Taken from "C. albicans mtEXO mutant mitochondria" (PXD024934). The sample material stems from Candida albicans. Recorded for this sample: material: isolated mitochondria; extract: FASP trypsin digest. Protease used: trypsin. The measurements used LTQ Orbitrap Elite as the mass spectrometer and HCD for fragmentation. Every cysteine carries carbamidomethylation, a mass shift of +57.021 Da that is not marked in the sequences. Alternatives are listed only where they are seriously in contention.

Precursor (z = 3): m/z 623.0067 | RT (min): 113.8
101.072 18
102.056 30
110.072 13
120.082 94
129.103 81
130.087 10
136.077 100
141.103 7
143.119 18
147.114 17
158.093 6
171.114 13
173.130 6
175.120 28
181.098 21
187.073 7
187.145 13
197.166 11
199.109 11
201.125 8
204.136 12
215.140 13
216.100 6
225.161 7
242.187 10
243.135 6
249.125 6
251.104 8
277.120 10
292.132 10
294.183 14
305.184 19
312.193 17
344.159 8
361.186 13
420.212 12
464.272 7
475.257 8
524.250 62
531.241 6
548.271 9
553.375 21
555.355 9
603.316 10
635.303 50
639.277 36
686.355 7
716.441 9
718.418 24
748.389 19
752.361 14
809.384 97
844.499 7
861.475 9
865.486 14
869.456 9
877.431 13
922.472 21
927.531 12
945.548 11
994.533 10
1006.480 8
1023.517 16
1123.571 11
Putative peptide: KLPTIYQTLGLDYGER (99%)
Formula: C85H135N21O26 | Mass error: +5.1 ppm | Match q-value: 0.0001 | Stretches of unproven order: K1-L2, P3-I5, G14-E15
Peak annotations:
101.072 18 imm(Q)
102.056 30 imm(E)
110.072 13 unassigned
120.082 94 unassigned
129.103 81 unassigned
130.087 10 unassigned
136.077 100 imm(Y)
141.103 7 unassigned
143.119 18 int LG-CO
147.114 17 unassigned
158.093 6 y1-NH3
171.114 13 int LG
173.130 6 unassigned
175.120 28 y1
181.098 21 y3²⁺
187.073 7 int GE
187.145 13 int TI-CO
197.166 11 unassigned
199.109 11 int PT
201.125 8 unassigned
204.136 12 unassigned
215.140 13 int TI
216.100 6 unassigned
225.161 7 b2-NH3
242.187 10 b2
243.135 6 unassigned
249.125 6 unassigned
251.104 8 unassigned
277.120 10 unassigned
292.132 10 int YQ
294.183 14 int LPT-H2O
305.184 19 unassigned
312.193 17 int LPT
344.159 8 y3-NH3
361.186 13 y3
420.212 12 unassigned
464.272 7 b8-H2O²⁺
475.257 8 int PTIY
524.250 62 y4
531.241 6 unassigned
548.271 9 unassigned
553.375 21 b5
555.355 9 unassigned
603.316 10 int PTIYQ
635.303 50 unassigned
639.277 36 y5
686.355 7 unassigned
716.441 9 b6
718.418 24 unassigned
748.389 19 unassigned
752.361 14 y6
809.384 97 y7
844.499 7 b7
861.475 9 unassigned
865.486 14 unassigned
869.456 9 unassigned
877.431 13 unassigned
922.472 21 y8
927.531 12 b8-H2O
945.548 11 b8
994.533 10 unassigned
1006.480 8 unassigned
1023.517 16 y9
1123.571 11 unassigned